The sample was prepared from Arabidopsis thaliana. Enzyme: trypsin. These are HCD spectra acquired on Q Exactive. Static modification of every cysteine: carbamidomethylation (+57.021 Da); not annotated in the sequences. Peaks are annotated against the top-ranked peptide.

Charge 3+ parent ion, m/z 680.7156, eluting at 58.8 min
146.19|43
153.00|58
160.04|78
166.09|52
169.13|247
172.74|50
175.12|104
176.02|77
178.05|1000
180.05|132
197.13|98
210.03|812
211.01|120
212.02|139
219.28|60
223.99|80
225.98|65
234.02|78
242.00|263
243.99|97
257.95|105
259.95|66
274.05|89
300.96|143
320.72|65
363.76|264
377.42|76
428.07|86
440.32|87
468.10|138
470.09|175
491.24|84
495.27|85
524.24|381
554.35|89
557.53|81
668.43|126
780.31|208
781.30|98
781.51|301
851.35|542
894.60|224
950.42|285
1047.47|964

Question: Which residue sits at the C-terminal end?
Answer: R, arginine.

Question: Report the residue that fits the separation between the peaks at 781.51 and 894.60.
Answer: Subtraction gives 113.09, which matches the residue mass of leucine or isoleucine (L/I) (113.08).

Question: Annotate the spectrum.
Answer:
| m/z | ion |
|---|---|
| 175.12 | y1 |
| 440.32 | b4 |
| 491.24 | y4 |
| 524.24 | y9++ |
| 668.43 | b6 |
| 780.31 | y6 |
| 781.51 | b7 |
| 851.35 | y7 |
| 894.60 | b8 |
| 950.42 | y8 |
| 1047.47 | y9 |

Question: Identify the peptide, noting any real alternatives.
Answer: VKIVVELIVPVACEQGMR 99%